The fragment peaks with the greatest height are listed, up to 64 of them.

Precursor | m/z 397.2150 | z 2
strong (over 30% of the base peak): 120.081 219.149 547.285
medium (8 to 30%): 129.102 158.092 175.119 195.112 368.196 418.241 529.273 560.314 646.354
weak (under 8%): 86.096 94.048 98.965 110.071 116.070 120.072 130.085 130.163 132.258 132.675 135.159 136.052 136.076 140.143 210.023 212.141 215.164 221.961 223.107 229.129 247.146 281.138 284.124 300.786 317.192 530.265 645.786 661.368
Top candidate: FVETAAR
Match probability: 98%
Mods: none | Calculated mass: 792.4130 Da | Precursor mass error: +3.1 ppm | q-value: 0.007 | Protein: N-alpha-acetyltransferase 40 (Naa40, Q9VAI4) | Protein positions: 15-21 | Species: Drosophila melanogaster | Stretches of unproven order: none
Identified fragments:
y1 +R	175.119
y3 +AA	317.192
y4 +T	418.241
y5 +E	547.285
y6 +V	646.354
b2 +FV	247.146
y1-17	158.092
y5-18	529.273
b2-18	229.129
b5-18	530.265
a2	219.149
immonium F	120.081

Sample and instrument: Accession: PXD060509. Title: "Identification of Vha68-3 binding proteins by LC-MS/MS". Taxon: Drosophila melanogaster. Sample conditions: strain: S2 cell line; material: cells; extract: anti-HA immunoprecipitate, in-gel digest. Digestion: trypsin. Measurements were performed with Orbitrap Fusion Lumos as the instrument. Fragment peaks have been charge-reduced to 1+ wherever their charge could be determined.